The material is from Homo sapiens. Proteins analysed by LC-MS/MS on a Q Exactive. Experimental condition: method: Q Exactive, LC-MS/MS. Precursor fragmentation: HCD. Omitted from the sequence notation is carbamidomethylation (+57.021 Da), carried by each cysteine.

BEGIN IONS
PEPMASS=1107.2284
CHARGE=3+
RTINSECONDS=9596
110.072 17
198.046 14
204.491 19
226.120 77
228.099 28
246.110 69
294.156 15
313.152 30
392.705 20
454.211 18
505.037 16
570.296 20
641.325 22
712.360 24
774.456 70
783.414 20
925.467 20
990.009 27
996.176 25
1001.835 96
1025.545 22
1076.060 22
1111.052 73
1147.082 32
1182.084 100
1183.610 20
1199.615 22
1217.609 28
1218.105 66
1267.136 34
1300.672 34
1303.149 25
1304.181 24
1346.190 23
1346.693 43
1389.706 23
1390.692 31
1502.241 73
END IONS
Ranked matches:
1. STGAPQSSAVAAAAATTTATTTTTSSGGHPLEFLR (90%)
Mods: none
Elemental formula: C139H227N41O53
Monoisotopic mass: 3318.6328 Da
From protein: UV excision repair protein RAD23 homolog B (RAD23B, P54727)
Residues: 246-280
Protein's organism: Homo sapiens
Neutral mass: 3318.663 Da
Residues whose order the peaks leave open: S1-G3, P5-Q6, S8-A9, A14-T23, G27-H29, P30-R35
Peak annotations: 110.072 = immonium H; 226.120 = internal PQ; 228.099 = b3-H2O; 246.110 = b3; 313.152 = internal PQS; 774.456 = y6; 1025.545 = y9; 1111.052 = y22 2+; 1182.084 = y24 2+; 1199.615 = y11; 1217.609 = y25 2+; 1218.105 = y25 2+ M+1; 1267.136 = y26 2+; 1300.672 = y12; 1346.190 = y28 2+; 1346.693 = y28 2+ M+1; 1389.706 = y29 2+; 1502.241 = y31 2+